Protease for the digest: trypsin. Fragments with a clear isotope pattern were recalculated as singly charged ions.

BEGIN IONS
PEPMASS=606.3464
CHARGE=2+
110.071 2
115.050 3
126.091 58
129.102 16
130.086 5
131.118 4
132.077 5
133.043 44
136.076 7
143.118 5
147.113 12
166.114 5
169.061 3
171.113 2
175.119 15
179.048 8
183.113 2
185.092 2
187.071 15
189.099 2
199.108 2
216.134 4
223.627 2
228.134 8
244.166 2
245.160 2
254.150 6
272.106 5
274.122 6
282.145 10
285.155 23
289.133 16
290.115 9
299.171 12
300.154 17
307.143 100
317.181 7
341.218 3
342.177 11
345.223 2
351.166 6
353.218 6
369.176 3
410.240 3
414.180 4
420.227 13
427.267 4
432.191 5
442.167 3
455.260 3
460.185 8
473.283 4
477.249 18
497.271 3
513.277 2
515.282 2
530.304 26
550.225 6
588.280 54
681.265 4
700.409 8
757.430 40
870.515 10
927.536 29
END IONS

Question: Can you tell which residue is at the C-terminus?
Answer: R (arginine).

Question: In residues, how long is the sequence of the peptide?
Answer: 14 residues in total.

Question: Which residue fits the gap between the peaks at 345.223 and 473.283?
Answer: The step is 128.060; glutamine (Q) has residue mass 128.059 and matches it.

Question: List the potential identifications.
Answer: GVAGGVAVAGQVAR (confidence 99%)

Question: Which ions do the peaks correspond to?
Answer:
a2	129.102
y1	175.119
b3	228.134
b4	285.155
internal QVA	299.171
internal VAVA	341.218
b5	342.177
y3	345.223
y4	473.283
y5-NH3	513.277
y5	530.304
y7	700.409
y9	870.515
y10	927.536

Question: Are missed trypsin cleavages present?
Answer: Missed cleavages: none.